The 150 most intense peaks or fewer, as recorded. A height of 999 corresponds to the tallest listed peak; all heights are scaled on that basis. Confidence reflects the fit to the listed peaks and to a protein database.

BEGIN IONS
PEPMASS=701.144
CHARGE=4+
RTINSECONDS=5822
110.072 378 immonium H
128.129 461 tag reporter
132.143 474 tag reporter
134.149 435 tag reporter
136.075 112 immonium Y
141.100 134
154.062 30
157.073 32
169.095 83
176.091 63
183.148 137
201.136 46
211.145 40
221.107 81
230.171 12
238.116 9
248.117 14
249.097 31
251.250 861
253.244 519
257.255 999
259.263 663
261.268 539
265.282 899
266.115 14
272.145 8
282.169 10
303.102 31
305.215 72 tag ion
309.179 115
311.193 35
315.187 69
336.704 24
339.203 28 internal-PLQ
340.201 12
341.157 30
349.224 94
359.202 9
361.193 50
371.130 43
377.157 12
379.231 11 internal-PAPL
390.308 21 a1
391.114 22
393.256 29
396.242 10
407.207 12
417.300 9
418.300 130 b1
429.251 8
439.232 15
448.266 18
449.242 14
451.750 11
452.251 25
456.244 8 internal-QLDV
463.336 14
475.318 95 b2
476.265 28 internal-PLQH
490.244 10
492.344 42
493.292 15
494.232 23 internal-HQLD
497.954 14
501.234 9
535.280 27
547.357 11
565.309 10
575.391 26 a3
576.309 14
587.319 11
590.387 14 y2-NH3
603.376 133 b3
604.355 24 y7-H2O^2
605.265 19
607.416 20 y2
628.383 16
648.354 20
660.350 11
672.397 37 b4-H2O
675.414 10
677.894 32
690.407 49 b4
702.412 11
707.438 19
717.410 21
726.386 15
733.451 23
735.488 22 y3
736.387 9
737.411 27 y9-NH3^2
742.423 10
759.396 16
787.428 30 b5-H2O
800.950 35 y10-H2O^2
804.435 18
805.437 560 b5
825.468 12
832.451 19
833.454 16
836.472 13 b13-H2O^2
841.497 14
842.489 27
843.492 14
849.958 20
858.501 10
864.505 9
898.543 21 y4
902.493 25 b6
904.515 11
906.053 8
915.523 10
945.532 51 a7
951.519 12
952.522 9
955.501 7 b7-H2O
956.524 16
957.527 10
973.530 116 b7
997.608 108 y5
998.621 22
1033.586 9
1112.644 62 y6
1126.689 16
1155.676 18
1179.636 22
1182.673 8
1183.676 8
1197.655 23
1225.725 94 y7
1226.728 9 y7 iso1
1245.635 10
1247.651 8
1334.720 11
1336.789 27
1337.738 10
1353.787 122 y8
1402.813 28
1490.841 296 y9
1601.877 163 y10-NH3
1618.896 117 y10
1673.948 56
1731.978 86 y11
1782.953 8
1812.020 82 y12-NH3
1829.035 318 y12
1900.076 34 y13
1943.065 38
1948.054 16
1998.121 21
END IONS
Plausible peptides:
1. (tmtpro)-LGQSDPAPLQHQLDVYQK(tmtpro)R (confident, 99%)
Modified residues: a TMTpro tag on the N-terminus and a TMTpro tag on K18 | Calculated monoisotopic mass: 2800.5481 Da | Matched intensity: 42% | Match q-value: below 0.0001 | Source protein: Transketolase (Tkt, G3GUU5) | Measured neutral mass: 2800.547 Da | Order taken from the database: K18-R19

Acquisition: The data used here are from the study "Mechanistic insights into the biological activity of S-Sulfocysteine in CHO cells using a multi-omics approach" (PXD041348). Organism of origin: Cricetulus griseus. Conditions of this sample: run type: fraction series; strain: CHO-K1 GS; material: cells; extract: tryptic peptides, high pH reversed-phase fraction; fraction: fraction 3. The proteins had been digested by trypsin. Acquired on timsTOF Pro.